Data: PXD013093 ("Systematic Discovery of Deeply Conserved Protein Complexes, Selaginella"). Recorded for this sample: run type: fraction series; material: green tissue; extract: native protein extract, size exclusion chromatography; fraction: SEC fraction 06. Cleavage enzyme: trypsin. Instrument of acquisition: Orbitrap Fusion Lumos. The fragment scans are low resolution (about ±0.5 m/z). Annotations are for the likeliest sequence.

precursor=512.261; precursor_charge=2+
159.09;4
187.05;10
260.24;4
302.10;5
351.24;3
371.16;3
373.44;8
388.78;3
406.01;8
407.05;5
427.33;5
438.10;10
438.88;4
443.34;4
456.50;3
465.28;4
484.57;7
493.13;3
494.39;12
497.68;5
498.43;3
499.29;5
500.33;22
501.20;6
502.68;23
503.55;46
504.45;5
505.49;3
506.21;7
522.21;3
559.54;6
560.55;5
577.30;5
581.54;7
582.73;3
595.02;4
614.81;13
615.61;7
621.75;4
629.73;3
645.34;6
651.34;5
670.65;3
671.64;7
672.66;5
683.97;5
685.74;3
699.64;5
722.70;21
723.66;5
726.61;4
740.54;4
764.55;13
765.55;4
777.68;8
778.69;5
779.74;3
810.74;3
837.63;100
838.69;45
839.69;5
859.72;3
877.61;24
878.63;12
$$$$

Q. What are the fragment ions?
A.
187.05  b2
373.44  y3
465.28  b4
503.55  parent-H2O 2+
559.54  y4
651.34  b5
722.70  y5
723.66  y5 isotope
764.55  b6
765.55  b6 isotope
837.63  y6
838.69  y6 isotope
877.61  b7
878.63  b7 isotope

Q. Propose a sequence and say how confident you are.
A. GEDYWIIK
Estimated confidence: 99%

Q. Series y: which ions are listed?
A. y3, y4, y5 and y6.

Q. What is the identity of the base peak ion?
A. The peak at m/z 837.63 is y6: the last 6 residues (DYWIIK), charge 1+.